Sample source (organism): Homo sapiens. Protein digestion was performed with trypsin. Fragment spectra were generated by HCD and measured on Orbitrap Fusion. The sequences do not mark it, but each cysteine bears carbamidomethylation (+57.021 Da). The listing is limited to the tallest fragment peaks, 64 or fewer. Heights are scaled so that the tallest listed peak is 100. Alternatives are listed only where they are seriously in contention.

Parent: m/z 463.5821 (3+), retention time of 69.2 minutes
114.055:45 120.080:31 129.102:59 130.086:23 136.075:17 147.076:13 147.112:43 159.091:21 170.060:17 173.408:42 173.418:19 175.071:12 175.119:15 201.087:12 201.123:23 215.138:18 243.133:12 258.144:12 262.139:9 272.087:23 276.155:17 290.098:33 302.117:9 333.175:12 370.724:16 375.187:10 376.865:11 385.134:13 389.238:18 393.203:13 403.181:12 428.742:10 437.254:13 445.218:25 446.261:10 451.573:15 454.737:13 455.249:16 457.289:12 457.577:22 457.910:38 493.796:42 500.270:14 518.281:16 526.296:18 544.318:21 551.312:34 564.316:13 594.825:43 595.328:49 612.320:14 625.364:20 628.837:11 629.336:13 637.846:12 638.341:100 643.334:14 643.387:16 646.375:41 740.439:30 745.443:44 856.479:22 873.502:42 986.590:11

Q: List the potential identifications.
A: (+42.01)-ASSDIQVKELEK
P(correct): 99%

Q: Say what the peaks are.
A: b1 = 114.055; y1-18 = 129.102; y1-17 = 130.086; internal SS-28 = 147.076; y1 = 147.112; internal SS = 175.071; b2 = 201.087; internal EL-28 = 215.138; internal EL = 243.133; y2-18 = 258.144; internal SSD-18 = 272.087; y2 = 276.155; internal SSD = 290.098; b4-18 = 385.134; y3 = 389.238; internal SSDI = 403.181; y7-17(2+) = 428.742; y7(2+) = 437.254; prec-18(3+) = 457.577; y8(2+) = 493.796; y4-18 = 500.270; y4 = 518.281; y9(2+) = 551.312; y10(2+) = 594.825; y10(2+) M+1 = 595.328; y11-18(2+) = 629.336; y11(2+) = 638.341; y5 = 646.375; y6 = 745.443; y7-17 = 856.479; y7 = 873.502; y8 = 986.590